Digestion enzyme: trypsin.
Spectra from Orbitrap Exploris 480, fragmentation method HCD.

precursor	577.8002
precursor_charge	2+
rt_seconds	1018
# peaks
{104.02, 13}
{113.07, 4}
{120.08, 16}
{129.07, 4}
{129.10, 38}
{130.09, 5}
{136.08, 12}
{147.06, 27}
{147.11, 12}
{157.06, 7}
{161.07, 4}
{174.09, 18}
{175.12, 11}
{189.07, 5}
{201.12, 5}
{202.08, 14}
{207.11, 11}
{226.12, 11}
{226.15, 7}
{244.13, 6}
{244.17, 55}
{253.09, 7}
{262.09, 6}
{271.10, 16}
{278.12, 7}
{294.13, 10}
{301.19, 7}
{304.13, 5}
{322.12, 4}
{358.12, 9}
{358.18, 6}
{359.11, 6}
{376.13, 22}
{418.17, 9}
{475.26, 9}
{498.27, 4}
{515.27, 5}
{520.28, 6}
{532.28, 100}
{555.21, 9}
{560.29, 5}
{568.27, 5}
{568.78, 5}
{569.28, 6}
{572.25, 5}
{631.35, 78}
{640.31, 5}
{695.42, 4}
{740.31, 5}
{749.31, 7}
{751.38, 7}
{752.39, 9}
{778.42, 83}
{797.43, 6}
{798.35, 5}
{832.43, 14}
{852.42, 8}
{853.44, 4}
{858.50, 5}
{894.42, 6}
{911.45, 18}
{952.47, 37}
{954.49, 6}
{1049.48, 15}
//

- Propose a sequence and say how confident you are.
  DKNYNYIPK
Confidence in the match: highly likely

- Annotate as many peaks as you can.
  - y2, 244.17
- y1-18, 129.10
- y7, 911.45
- y1, 147.11
- imm Y, 136.08
- b2-18, 226.12
- precursor-17^2, 569.28
- y6, 797.43
- b3, 358.18
- y8^2, 520.28
- b2, 244.13
- y7-17, 894.42
- precursor-18^2, 568.78
- b6, 798.35
- y1-17, 130.09